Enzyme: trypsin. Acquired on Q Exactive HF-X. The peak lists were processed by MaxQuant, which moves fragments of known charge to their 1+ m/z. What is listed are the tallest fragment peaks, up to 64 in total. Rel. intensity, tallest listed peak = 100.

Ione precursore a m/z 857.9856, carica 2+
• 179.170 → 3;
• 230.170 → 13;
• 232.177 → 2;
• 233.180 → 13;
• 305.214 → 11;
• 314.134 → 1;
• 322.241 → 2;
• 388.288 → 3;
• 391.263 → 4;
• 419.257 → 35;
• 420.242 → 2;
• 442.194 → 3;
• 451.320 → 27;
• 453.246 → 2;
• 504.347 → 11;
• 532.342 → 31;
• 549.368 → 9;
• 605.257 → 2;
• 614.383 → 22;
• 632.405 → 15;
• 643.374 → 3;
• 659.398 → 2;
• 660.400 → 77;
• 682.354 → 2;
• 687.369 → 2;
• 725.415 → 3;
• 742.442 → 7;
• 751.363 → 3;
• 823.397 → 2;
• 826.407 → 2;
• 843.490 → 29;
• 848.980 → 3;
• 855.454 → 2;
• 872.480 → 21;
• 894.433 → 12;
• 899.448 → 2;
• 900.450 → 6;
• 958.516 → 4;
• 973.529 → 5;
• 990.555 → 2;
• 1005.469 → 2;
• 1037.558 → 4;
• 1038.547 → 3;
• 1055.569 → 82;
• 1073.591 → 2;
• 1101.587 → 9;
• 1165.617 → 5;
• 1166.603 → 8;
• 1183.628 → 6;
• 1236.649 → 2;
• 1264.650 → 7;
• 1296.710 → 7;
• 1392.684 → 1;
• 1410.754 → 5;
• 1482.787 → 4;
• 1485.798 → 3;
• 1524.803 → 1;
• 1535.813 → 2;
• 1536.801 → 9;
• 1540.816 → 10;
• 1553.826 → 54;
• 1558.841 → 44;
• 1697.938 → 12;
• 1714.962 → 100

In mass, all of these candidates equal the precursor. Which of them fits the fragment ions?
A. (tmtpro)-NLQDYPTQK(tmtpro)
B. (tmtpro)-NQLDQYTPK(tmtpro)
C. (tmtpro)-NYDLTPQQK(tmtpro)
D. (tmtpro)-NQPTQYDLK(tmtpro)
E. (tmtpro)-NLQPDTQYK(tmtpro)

(E)

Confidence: very high, 99%
Assignments: 305.214 tag ion | 314.134 internal PDT | 391.263 a(1) | 419.257 b(1) | 442.194 internal QPDT | 451.320 y(1) | 504.347 a(2) | 532.342 b(2) | 605.257 internal PDTQY | 614.383 y(2) | 632.405 a(3) | 643.374 b(3)-NH3 | 660.400 b(3) | 725.415 y(3)-NH3 | 742.442 y(3) | 843.490 y(4) | 848.980 precursor-H2O 2+ | 855.454 b(5)-NH3 | 872.480 b(5) | 958.516 y(5) | 973.529 b(6) | 1037.558 y(6)-H2O | 1038.547 y(6)-NH3 | 1055.569 y(6) | 1073.591 a(7) | 1101.587 b(7) | 1165.617 y(7)-H2O | 1166.603 y(7)-NH3 | 1183.628 y(7) | 1236.649 a(8) | 1264.650 b(8) | 1296.710 y(8) | 1714.962 precursor